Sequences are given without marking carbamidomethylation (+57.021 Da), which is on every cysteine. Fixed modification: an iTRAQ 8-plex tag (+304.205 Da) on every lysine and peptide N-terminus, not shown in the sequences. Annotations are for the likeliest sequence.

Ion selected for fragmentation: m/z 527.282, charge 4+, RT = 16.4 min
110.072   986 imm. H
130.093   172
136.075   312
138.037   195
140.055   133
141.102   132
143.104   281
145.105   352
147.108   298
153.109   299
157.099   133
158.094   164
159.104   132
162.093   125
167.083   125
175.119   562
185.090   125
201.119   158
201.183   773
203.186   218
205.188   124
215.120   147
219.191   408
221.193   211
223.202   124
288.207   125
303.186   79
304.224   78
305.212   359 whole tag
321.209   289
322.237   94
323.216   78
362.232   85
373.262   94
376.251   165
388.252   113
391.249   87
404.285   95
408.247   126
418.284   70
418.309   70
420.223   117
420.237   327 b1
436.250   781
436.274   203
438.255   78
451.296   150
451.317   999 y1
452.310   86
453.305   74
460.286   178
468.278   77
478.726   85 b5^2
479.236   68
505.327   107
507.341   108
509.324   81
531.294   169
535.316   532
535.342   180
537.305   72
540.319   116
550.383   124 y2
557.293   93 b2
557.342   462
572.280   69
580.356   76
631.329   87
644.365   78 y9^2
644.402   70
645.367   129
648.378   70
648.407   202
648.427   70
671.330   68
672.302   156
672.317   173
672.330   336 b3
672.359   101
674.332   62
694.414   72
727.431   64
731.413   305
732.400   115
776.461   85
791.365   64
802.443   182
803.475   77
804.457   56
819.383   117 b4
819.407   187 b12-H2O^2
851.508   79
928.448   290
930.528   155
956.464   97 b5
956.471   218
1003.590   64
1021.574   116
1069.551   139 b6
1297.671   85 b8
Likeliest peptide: DHDFHLLDGN(+0.98)SVK - 85%; else DHDFHLLDGNSVK isolated at M+1 - 5%
Calculated mass: 2105.1003 Da
Share of listed intensity explained: 22%
Cleavages seen: 9 of 12
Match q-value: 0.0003
Protein: Serpin domain-containing protein (Ahy_A01g004462, A0A445EW59)
Measured neutral mass: 2105.099 Da
Stretches of unproven order: L7-D8, G9-S11

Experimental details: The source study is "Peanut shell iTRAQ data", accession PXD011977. The sample was prepared from Arachis hypogaea. Sample conditions: run type: fraction series; material: shell; extract: high-pH reversed-phase peptide fraction; itraq channels: mixed treatment conditions. Proteins were subjected to digestion with trypsin. The data come from TripleTOF 5600.